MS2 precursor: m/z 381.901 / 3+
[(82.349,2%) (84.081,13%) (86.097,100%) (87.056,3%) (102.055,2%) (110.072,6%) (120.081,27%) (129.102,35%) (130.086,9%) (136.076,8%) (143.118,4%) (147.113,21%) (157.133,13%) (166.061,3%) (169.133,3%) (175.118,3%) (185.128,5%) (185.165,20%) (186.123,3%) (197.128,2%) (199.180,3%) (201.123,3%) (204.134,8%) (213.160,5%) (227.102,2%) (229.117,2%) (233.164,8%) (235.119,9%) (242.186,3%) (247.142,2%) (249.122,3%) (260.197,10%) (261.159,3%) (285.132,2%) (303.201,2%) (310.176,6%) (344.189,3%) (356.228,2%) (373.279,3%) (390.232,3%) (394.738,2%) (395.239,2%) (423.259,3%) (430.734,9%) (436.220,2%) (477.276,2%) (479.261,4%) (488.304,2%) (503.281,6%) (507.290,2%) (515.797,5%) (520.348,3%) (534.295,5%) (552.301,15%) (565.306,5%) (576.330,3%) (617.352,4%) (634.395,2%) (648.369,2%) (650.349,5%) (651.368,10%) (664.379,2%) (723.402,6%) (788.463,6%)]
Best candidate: IKNPGNFIIK
Probability: 0.99
Runners-up: -
PTMs: none
Chemical formula: C54H90N14O13
Calculated monoisotopic mass: 1142.6812 Da
Share of listed intensity explained: 55%
Cleavages seen: 8 of 9
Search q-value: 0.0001
Observed mass: 1142.681 Da
Stretches of unproven order: P4-G5
Peak identities:
[(82.349,2%)(none) (84.081,13%)(imm. K-NH3) (86.097,100%)(imm. L/I) (87.056,3%)(imm. N) (102.055,2%)(none) (110.072,6%)(none) (120.081,27%)(imm. F) (129.102,35%)(y1-H2O) (130.086,9%)(y1-NH3) (136.076,8%)(none) (143.118,4%)(none) (147.113,21%)(y1) (157.133,13%)(none) (166.061,3%)(none) (169.133,3%)(none) (175.118,3%)(none) (185.128,5%)(none) (185.165,20%)(none) (186.123,3%)(none) (197.128,2%)(none) (199.180,3%)(none) (201.123,3%)(none) (204.134,8%)(none) (213.160,5%)(none) (227.102,2%)(none) (229.117,2%)(none) (233.164,8%)(int(FI-CO)) (235.119,9%)(none) (242.186,3%)(b2) (247.142,2%)(b5-NH3++) (249.122,3%)(none) (260.197,10%)(y2) (261.159,3%)(int(FI)) (285.132,2%)(none) (303.201,2%)(none) (310.176,6%)(none) (344.189,3%)(none) (356.228,2%)(b3) (373.279,3%)(y3) (390.232,3%)(none) (394.738,2%)(y7++) (395.239,2%)(none) (423.259,3%)(none) (430.734,9%)(none) (436.220,2%)(none) (477.276,2%)(none) (479.261,4%)(none) (488.304,2%)(none) (503.281,6%)(none) (507.290,2%)(y9-NH3++) (515.797,5%)(y9++) (520.348,3%)(y4) (534.295,5%)(none) (552.301,15%)(none) (565.306,5%)(none) (576.330,3%)(none) (617.352,4%)(none) (634.395,2%)(y5) (648.369,2%)(none) (650.349,5%)(none) (651.368,10%)(none) (664.379,2%)(none) (723.402,6%)(none) (788.463,6%)(y7)]

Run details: Proteolysis: trypsin.